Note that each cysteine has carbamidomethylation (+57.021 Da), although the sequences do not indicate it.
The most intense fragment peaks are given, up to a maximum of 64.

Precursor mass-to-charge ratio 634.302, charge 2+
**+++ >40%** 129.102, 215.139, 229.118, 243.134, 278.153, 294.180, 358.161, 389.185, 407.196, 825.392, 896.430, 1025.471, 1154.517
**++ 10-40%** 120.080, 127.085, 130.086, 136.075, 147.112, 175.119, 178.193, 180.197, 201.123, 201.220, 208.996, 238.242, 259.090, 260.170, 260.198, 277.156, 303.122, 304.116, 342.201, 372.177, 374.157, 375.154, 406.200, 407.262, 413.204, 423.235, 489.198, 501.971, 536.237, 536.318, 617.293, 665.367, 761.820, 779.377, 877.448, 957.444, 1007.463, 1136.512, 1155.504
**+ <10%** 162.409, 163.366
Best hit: IEEACEIYAR[Methyl] [uncertain, 55%]
Neutral mass: 1266.589 Da
Peak labels:
y2	260.170
y3	423.235
y4	536.318
y5	665.367
y6	825.392
y6 2+	413.204
y7	896.430
y8	1025.471
y9	1154.517
b2	243.134
b3	372.177
y8-H2O	1007.463
y9-H2O	1136.512
a2	215.139
internal EIY	406.200
imm. Y	136.075

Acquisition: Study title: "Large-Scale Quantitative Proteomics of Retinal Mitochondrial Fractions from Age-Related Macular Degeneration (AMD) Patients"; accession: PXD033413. Sample source (organism): Homo sapiens. Sample details: material: retinal pigment epithelium, organelle-enriched fraction; clinical group: early AMD (Minnesota Grading System stage 2). Digestion protease: trypsin. The instrument used was Orbitrap Fusion Lumos.